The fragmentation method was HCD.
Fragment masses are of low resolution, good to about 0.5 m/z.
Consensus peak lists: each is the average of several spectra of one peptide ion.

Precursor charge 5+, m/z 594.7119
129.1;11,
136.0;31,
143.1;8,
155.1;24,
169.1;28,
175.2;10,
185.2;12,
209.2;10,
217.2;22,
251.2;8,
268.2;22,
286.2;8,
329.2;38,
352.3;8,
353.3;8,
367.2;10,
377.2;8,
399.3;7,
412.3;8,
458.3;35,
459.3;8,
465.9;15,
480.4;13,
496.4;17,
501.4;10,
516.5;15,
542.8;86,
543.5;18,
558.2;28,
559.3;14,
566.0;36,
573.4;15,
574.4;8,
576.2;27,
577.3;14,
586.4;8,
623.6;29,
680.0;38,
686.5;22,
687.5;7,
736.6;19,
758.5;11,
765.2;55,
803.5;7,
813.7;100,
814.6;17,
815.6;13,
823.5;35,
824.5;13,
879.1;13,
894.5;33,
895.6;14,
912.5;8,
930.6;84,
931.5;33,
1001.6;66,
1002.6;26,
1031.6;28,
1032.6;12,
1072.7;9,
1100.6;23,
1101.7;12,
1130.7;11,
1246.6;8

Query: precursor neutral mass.
2968.523 Da = 5 × (m/z − 1.00728).

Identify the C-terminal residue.
R, that is, arginine.

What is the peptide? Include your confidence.
RPLLDYGDAVIMPGLIDVHAHLDEPGR [0.99]

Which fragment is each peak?
175.2 = y1 | 329.2 = y3 | 458.3 = y4 | 573.4 = y5 | 686.5 = y6 | 823.5 = y7 | 412.3 = y7^2+ | 894.5 = y8 | 1031.6 = y9 | 516.5 = y9^2+ | 1130.7 = y10 | 566.0 = y10^2+ | 623.6 = y11^2+ | 680.0 = y12^2+ | 736.6 = y13^2+ | 765.2 = y14^2+ | 813.7 = y15^2+ | 542.8 = y15^3+ | 879.1 = y16^2+ | 586.4 = y16^3+ | 367.2 = b3 | 480.4 = b4 | 758.5 = b6 | 930.6 = b8 | 465.9 = b8^2+ | 1001.6 = b9 | 501.4 = b9^2+ | 1100.6 = b10 | 399.3 = b7-18^2+ | 912.5 = b8-18 | 1072.7 = a10 | 136.0 = Y immonium | 459.3 = y4 isotope | 574.4 = y5 isotope | 687.5 = y6 isotope | 824.5 = y7 isotope | 895.6 = y8 isotope | 931.5 = b8 isotope | 1002.6 = b9 isotope | 1032.6 = y9 isotope | 1101.7 = b10 isotope

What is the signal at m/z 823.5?
m/z 823.5 is assigned as y7, that is, the last 7 residues (HLDEPGR), charge 1+.

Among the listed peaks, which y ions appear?
y1, y3, y4, y5, y6, y7, y8, y9, y10, y11, y12, y13, y14, y15 and y16.